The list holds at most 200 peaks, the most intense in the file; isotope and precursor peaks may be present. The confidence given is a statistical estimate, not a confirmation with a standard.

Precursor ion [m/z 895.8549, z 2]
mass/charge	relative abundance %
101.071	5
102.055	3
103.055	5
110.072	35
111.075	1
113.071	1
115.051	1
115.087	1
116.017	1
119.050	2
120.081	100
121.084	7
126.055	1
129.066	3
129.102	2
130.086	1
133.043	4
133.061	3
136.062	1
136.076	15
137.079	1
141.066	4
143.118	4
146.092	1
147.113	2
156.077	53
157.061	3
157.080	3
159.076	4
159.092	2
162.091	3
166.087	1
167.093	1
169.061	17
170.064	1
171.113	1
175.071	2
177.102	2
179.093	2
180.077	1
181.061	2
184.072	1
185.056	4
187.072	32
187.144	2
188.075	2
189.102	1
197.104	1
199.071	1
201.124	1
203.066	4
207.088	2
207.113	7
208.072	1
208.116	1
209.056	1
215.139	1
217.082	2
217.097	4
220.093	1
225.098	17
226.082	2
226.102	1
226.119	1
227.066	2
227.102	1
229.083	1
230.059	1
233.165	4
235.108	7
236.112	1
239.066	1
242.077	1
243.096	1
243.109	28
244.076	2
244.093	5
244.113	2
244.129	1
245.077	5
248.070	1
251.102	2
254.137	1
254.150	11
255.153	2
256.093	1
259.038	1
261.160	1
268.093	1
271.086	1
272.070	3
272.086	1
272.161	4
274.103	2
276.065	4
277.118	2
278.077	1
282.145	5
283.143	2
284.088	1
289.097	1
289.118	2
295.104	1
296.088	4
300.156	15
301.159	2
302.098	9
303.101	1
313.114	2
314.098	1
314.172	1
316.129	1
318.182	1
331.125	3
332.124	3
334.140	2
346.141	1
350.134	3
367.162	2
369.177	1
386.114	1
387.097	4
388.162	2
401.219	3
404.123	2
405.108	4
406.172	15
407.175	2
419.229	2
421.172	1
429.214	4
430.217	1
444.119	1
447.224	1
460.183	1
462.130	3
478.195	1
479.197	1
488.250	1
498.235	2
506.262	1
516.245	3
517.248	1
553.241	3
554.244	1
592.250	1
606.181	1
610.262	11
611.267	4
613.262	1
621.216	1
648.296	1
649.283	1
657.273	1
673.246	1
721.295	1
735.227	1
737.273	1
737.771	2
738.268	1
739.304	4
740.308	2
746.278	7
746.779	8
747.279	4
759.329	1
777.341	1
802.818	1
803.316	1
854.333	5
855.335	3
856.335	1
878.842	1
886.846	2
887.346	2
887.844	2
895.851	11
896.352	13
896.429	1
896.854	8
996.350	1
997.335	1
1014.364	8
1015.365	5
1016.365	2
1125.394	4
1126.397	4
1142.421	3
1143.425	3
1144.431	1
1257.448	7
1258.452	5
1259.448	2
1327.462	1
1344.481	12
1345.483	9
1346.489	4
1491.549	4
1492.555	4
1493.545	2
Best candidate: EGIFSDQC[+57.0215]DEGFYSH
Confidence: 99%
Modified residues: carbamidomethylation on C8 | Molecular formula: C77H103N19O29S | Mass error: +3.5 ppm | Explained intensity: 83% | Cleavages seen: 13 of 14 | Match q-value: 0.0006 | Observed mass: 1789.695 Da | Termini: one end was not made by the enzyme | Residues the ladder does not order: E1-G2
Labelled peaks:
156.077 → y1
243.109 → y2
406.172 → y3
553.241 → y4
610.262 → y5
739.304 → y6
854.333 → y7
1014.364 → y8
1142.421 → y9
1257.448 → y10
1344.481 → y11
1491.549 → y12
746.278 → y12++
802.818 → y13++
187.072 → b2
300.156 → b3
447.224 → b4
649.283 → b6
777.341 → b7
225.098 → y2-H2O
388.162 → y3-H2O
592.250 → y5-H2O
721.295 → y6-H2O
996.350 → y8-H2O
1125.394 → y9-NH3
1327.462 → y11-NH3
737.273 → y12-H2O++
737.771 → y12-NH3++
169.061 → b2-H2O
282.145 → b3-H2O
429.214 → b4-H2O
516.245 → b5-H2O
759.329 → b7-H2O
102.055 → a1
159.076 → a2
272.161 → a3
419.229 → a4
886.846 → parent-H2O++
895.851 → parent++
143.118 → int(GI-CO)
171.113 → int(GI)
175.071 → int(SD-CO)
185.056 → int(SD-H2O)
203.066 → int(SD)
207.113 → int(FS-CO)
217.082 → int(DE-CO)
217.097 → int(FS-H2O)
227.066 → int(DE-H2O)
233.165 → int(IF-CO)
235.108 → int(FS)
244.093 → int(DQ)
245.077 → int(DE)
248.070 → int(C[+57.0215]D-CO)
251.102 → int(YS)
261.160 → int(IF)
276.065 → int(C[+57.0215]D)
284.088 → int(DEG-H2O)
289.097 → int(QC[+57.0215])
302.098 → int(DEG)
313.114 → int(SDQ-H2O)
316.129 → int(EGF-H2O)
318.182 → int(GIF)
331.125 → int(SDQ)
332.124 → int(FSD-H2O)
334.140 → int(EGF)
350.134 → int(FSD)
387.097 → int(C[+57.0215]DE-H2O)
404.123 → int(DQC[+57.0215])
405.108 → int(C[+57.0215]DE)
462.130 → int(C[+57.0215]DEG)
478.195 → int(FSDQ)
101.071 → imm(Q)
110.072 → imm(H)
120.081 → imm(F)
133.043 → imm(C(cam))
136.076 → imm(Y)
111.075 → imm(H) iso1
121.084 → imm(F) iso1
137.079 → imm(Y) iso1
157.080 → y1 iso1
170.064 → b2-H2O iso1
188.075 → b2 iso1
208.116 → int(FS-CO) iso1
226.102 → y2-H2O iso1
236.112 → int(FS) iso1
244.113 → y2 iso1
301.159 → b3 iso1
303.101 → int(DEG) iso1
407.175 → y3 iso1
430.217 → b4-H2O iso1
517.248 → b5-H2O iso1
554.244 → y4 iso1
611.267 → y5 iso1
738.268 → y12-NH3++ iso1
740.308 → y6 iso1
746.779 → y12++ iso1
747.279 → y12++ iso2
803.316 → y13++ iso1
855.335 → y7 iso1
856.335 → y7 iso2
887.346 → parent-H2O++ iso1
887.844 → parent-H2O++ iso2
896.352 → parent++ iso1
896.854 → parent++ iso2
1015.365 → y8 iso1
1016.365 → y8 iso2
1126.397 → y9-NH3 iso1
1143.425 → y9 iso1
1144.431 → y9 iso2
1258.452 → y10 iso1
1259.448 → y10 iso2
1345.483 → y11 iso1
1346.489 → y11 iso2
1492.555 → y12 iso1

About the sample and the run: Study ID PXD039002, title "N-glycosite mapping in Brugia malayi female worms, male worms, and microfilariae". The sample derives from Brugia malayi. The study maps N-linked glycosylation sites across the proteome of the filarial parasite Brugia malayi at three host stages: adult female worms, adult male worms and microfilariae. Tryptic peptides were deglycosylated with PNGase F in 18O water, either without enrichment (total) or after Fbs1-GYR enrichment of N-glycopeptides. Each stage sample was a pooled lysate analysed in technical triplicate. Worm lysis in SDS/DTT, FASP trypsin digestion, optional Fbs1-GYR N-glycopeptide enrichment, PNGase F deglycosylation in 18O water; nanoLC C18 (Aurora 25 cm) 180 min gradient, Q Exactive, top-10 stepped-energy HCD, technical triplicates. The sample: material: microfilariae; time: microfilariae; treatment: PNGase F deglycosylation in 18O water; extract: total tryptic peptides (no enrichment). Protease used: trypsin. Instrument and fragmentation method: Q Exactive, HCD.